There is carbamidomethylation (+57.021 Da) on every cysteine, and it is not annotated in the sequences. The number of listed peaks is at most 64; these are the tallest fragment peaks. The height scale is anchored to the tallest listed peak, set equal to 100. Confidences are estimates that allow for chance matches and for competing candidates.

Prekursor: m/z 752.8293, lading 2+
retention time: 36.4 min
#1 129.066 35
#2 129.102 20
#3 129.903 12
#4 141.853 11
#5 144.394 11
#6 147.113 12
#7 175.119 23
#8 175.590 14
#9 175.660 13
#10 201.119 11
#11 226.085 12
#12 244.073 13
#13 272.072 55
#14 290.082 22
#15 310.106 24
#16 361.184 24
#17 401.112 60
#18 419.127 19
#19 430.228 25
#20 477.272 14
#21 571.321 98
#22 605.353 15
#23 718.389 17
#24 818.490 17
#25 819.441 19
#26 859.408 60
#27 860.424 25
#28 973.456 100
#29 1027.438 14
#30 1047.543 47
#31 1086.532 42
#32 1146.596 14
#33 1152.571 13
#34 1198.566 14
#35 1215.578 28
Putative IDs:
- ECELNCQPLGER | near certain
Elemental formula: C59H97N19O23S2; Calculated monoisotopic mass: 1503.6446 Da; Error: -0.4 ppm; Matched intensity: 57%; Bonds covered: 7 of 11; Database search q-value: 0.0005; Precursor neutral mass: 1503.644 Da
Interpreted peaks: 175.119 y1 | 361.184 y3 | 571.321 y5 | 859.408 y7 | 973.456 y8 | 1086.532 y9 | 1215.578 y10 | 290.082 b2 | 419.127 b3 | 1198.566 y10-NH3 | 272.072 b2-H2O | 401.112 b3-H2O

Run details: Cleavage enzyme: trypsin. Analysis was carried out on Q Exactive HF.